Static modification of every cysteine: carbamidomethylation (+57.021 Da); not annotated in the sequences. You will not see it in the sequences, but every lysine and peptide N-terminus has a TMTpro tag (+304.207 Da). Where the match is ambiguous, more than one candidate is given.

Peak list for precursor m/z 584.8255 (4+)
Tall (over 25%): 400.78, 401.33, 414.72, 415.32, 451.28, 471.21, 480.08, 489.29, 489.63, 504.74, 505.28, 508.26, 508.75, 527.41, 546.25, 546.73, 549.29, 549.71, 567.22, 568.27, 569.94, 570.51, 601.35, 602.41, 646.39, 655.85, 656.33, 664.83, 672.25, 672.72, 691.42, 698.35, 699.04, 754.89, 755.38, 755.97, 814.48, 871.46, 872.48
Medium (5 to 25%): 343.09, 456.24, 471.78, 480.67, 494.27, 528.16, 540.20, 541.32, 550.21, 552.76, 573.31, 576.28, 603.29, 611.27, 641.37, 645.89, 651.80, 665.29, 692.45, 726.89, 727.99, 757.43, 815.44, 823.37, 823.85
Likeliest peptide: TVWHINTTAHGGGVAELLR (secure)
Formula: C98[13C]7H167N29[15N]2O29
Theoretical neutral mass: 2335.2722 Da
Mass error: +0.3 ppm
Neutral mass: 2335.273 Da
Peak labels:
414.72,b4++
871.46,y9+
754.89,y15++
601.35,y5+
698.35,y14++
872.48,y9+ isotope
505.28,b2+
814.48,y8+
691.42,b3+
401.33,y3+
664.83,b9++
602.41,y5+ isotope
504.74,y10++
823.37,y16++
757.43,y7+
540.20,y11++
815.44,y8+ isotope
641.37,y13++
692.45,b3+ isotope

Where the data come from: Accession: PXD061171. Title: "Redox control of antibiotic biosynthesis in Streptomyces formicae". The sample is from Streptomyces formicae. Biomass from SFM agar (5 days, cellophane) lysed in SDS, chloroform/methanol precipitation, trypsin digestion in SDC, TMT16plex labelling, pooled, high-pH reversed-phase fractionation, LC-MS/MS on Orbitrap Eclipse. Experimental condition: material: whole-cell biomass; medium: SFM agar; time: 5 days growth. Proteins were digested with trypsin. Measured on Orbitrap Eclipse (CID). Fragments were measured at unit resolution, so match them within 0.5 m/z.